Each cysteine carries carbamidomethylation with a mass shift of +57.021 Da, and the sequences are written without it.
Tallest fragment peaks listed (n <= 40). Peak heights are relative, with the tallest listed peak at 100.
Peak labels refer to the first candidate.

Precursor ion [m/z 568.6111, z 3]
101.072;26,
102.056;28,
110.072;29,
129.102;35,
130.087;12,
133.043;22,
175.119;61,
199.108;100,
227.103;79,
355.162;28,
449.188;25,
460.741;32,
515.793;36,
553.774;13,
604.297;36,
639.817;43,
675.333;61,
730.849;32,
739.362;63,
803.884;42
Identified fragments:
immonium Q: 101.07
immonium E: 102.06
immonium C(cam): 133.04
y1: 175.12
a2: 199.11
b2: 227.10
b3: 355.16
y8^2+: 460.74
y10^2+: 553.77
y11^2+: 604.30
y12^2+: 639.82
y13^2+: 675.33
y14-NH3^2+: 730.85
y14^2+: 739.36
y15^2+: 803.88
Candidates:
#1 PEQAATGECTATVGRR	99%
Monoisotopic mass: 1702.8057 Da
Precursor mass error: +3.4 ppm
Intensity explained: 83%
Backbone bonds with an ion: 8 of 15
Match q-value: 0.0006
Taxon: Equus caballus
Cleavage: one end was not made by the enzyme

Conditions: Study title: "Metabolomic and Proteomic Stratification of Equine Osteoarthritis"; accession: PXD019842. The biological material was derived from Equus caballus. Conditions of this sample: material: synovial fluid; extract: native (no depletion). Proteins were digested with trypsin. The data come from Q Exactive.